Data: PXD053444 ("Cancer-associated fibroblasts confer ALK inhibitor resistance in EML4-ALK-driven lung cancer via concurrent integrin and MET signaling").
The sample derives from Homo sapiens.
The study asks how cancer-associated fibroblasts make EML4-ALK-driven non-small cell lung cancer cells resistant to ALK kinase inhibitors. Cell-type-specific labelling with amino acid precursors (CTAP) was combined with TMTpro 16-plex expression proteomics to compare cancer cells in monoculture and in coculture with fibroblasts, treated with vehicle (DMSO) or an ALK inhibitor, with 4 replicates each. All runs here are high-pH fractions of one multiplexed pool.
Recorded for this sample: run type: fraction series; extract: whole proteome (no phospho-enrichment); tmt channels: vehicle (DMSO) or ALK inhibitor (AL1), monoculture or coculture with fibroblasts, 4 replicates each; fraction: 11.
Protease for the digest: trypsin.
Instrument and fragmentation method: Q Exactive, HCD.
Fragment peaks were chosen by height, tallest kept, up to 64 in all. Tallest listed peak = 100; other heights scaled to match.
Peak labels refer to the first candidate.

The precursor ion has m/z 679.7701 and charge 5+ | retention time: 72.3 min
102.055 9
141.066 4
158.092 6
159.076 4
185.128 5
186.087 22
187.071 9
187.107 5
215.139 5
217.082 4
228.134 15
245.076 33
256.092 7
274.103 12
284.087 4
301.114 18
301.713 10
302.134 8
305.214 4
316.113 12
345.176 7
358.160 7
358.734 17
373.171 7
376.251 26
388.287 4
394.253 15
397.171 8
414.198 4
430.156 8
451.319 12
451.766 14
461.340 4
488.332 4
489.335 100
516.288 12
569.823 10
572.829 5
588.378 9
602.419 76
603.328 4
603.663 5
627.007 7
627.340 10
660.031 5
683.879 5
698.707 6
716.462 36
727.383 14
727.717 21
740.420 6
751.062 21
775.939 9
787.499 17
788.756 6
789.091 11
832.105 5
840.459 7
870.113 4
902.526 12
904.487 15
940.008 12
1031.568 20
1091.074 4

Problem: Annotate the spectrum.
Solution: 102.055 is imm. E; 141.066 is int. AS-H2O; 158.092 is int. NA-CO; 159.076 is int. AS; 185.128 is int. LA; 186.087 is int. NA; 187.071 is int. AD; 217.082 is int. DE-CO; 228.134 is int. IN; 245.076 is int. DE; 256.092 is int. ASD-H2O; 274.103 is int. ASD; 301.114 is int. NAD; 302.134 is int. SDV; 305.214 is cleaved tag; 316.113 is int. ADE; 358.160 is int. DEL; 373.171 is int. ASDV; 376.251 is b1; 414.198 is int. INAD; 430.156 is int. NADE; 451.319 is y1; 461.340 is a2; 489.335 is b2; 569.823 is y6++; 588.378 is y2; 602.419 is b3; 603.328 is y13+++; 603.663 is y13+++ M+1; 627.007 is y14+++; 627.340 is y7++; 660.031 is y15+++; 683.879 is y8++; 716.462 is b4; 727.383 is y17+++; 727.717 is y17+++ M+1; 740.420 is y9++; 751.062 is y18+++; 775.939 is y10++; 787.499 is b5; 788.756 is y19+++; 789.091 is y19+++ M+1; 840.459 is y11++; 870.113 is y21+++; 902.526 is b6; 904.487 is y13++; 940.008 is y14++; 1031.568 is b7

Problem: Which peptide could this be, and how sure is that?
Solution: (tmtpro)-ALINADELASDVAGAEALLDRHQEHK(tmtpro), 99%

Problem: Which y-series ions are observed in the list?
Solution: y1, y2, y6, y7, y8, y9, y10, y11, y13, y14, y15, y17, y18, y19 and y21.